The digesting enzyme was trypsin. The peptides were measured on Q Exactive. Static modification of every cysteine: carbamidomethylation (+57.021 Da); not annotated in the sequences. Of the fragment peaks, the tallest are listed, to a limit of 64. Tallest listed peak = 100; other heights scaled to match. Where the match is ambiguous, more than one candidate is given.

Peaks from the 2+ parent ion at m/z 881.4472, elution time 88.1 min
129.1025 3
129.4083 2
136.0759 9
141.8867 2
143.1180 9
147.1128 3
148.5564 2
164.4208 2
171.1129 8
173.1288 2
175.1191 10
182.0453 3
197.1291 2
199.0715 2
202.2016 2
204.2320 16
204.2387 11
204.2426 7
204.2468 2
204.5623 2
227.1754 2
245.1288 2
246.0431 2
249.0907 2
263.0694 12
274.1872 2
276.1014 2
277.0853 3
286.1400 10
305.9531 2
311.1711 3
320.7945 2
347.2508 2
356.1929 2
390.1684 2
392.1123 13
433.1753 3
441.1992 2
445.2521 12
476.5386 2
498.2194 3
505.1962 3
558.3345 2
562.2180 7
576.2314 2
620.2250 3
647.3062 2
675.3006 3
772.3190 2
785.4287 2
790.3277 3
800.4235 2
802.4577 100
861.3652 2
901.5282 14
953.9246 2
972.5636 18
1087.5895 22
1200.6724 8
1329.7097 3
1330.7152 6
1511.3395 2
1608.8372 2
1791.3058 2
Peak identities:
mz,ion
175.12,y1
274.19,y2
445.25,y4
558.33,y5
802.46,y7
901.53,y8
972.56,y9
1087.59,y10
1200.67,y11
1329.71,y12
171.11,b2
286.14,b3
433.18,b4
562.22,b5
675.30,b6
790.33,b7
861.37,b8
785.43,y7-NH3
498.22,b5-CH4SO
772.32,b7-H2O
143.12,a2
647.31,a6
197.13,int VP
245.13,int PF
249.09,int M(+15.99)E-CO
263.07,int DM(+15.99)
277.09,int M(+15.99)E
390.17,int M(+15.99)EL
392.11,int DM(+15.99)E
505.20,int DM(+15.99)EL
Best match: AVDM(+15.99)ELDAVPFLGNVR (prob. 0.99)
Modifications: oxidation on M4
Molecular formula: C77H124N20O25S
Precursor error: +1.8 ppm
Matched intensity: 72%
Backbone bonds with an ion: 12 of 15
Order not shown by the fragments: A1-V2, P10-F11, G13-N14